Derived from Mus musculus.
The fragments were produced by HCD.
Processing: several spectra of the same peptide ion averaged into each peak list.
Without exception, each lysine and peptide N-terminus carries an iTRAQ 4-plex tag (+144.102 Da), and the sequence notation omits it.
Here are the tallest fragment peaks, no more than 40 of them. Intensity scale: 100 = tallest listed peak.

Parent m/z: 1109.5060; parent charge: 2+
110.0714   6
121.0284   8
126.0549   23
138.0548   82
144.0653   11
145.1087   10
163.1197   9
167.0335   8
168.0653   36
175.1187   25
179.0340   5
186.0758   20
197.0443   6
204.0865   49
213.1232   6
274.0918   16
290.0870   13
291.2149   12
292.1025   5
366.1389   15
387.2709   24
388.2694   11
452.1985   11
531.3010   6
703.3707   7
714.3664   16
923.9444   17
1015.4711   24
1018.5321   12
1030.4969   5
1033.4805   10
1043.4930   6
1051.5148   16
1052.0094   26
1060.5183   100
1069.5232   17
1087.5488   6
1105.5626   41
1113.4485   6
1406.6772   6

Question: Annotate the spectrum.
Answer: 175.12 -> y1+ +R | 387.27 -> y3+ +VI | 703.37 -> y6+ +SND | 1018.53 -> y9+ +PAF | 1105.56 -> y10+ +S | 1406.68 -> y12+ +WD | 531.30 -> b3+ +ETR | 1113.45 -> b7+ | 1087.55 -> y10-H2O+ | 923.94 -> y16-H3PO4++ | 714.37 -> b5-H3PO4+ | 1015.47 -> b7-H3PO4+ | 1060.52 -> parent-H3PO4++ | 145.11 -> tag ion | 388.27 -> y3+ 13C

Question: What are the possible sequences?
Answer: ETRNS(+79.97)WDSPAFSNDVIR
Estimated confidence: 90%

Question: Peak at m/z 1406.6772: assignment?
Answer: m/z 1406.6772 is identified as y12+, representing the last 12 residues (WDSPAFSNDVIR), charge 1+.

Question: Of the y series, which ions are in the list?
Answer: y1, y3, y6, y9, y10 and y12.